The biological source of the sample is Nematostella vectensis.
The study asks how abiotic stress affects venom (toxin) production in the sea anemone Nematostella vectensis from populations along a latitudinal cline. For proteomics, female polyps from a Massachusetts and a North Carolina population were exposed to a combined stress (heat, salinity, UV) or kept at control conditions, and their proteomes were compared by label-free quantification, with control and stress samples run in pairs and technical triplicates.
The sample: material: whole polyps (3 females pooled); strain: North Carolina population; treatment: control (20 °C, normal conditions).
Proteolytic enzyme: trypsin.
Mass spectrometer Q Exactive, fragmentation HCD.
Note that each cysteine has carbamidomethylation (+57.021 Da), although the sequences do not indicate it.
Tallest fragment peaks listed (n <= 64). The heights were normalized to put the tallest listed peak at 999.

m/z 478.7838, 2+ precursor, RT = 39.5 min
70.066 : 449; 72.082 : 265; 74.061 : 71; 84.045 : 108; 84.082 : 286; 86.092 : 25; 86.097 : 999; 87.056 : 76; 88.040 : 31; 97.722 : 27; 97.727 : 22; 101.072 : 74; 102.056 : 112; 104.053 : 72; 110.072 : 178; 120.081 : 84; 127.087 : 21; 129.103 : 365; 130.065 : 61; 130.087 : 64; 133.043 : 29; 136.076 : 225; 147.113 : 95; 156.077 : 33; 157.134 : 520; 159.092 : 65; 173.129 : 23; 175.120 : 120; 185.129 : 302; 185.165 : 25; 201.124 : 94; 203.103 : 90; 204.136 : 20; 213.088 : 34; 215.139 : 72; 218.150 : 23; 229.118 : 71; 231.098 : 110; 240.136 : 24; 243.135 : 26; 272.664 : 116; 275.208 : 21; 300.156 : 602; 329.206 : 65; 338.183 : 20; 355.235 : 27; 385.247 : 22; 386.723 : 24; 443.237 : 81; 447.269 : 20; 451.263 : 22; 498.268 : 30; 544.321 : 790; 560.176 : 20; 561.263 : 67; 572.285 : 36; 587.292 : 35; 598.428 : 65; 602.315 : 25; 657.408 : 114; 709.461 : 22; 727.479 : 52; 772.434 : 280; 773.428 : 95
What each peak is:
175.120  y1 +R
447.269  y4 +SGK
544.321  y5 +P
272.664  y5++
657.408  y6 +L
329.206  y6++
772.434  y7 +D
386.723  y7++
185.129  b2 +AL
300.156  b3 +D
157.134  a2
201.124  LD-CO internal
229.118  LD internal
70.066  imm P
84.082  imm K-NH3
86.097  imm L/I
88.040  imm D
Best match: ALDLPSGKR (confidence 95%)
Theoretical neutral mass: 955.5451 Da
Cleavages seen: 5 of 8
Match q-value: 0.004
Protein: Thioredoxin domain-containing protein (NEMVEDRAFT_v1g234225, A7RMT9)
Residues: 207-215
Protein's organism: Nematostella vectensis